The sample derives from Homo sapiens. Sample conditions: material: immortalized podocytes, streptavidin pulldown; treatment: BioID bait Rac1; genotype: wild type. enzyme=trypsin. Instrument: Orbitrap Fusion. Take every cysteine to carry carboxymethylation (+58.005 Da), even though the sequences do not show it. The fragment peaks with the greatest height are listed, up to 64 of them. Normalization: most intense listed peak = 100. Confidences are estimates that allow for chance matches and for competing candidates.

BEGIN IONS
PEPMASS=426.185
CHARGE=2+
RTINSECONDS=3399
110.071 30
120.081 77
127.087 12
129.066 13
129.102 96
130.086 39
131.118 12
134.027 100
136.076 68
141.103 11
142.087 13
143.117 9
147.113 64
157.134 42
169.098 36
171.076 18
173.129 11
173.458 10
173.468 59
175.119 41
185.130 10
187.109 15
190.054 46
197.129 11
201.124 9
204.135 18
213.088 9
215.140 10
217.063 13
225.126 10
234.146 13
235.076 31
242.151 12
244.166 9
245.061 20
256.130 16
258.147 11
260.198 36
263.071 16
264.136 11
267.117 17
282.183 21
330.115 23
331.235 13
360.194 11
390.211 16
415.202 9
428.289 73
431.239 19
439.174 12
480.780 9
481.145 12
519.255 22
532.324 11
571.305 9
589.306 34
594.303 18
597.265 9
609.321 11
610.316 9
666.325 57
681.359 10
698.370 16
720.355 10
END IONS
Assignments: y1+ = 147.113, y2+ = 260.198, y3+ = 331.235, y4+ = 428.289, y5+ = 589.306, b2+ = 263.071, y1-H2O+ = 129.102, y1-NH3+ = 130.086, b2-H2O+ = 245.061, a1+ = 134.027, a2+ = 235.076, internal-PAL = 282.183, internal-CPA = 330.115
Leading candidate: CTCPALK
ID confidence: 99%
Modifications: only the fixed ones | Elemental formula: C34H58N8O13S2 | Monoisotopic mass: 850.3565 Da | Bond coverage: 5 of 6 | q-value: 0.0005 | Protein match: Chromodomain-helicase-DNA-binding protein 4 (CHD4, Q14839)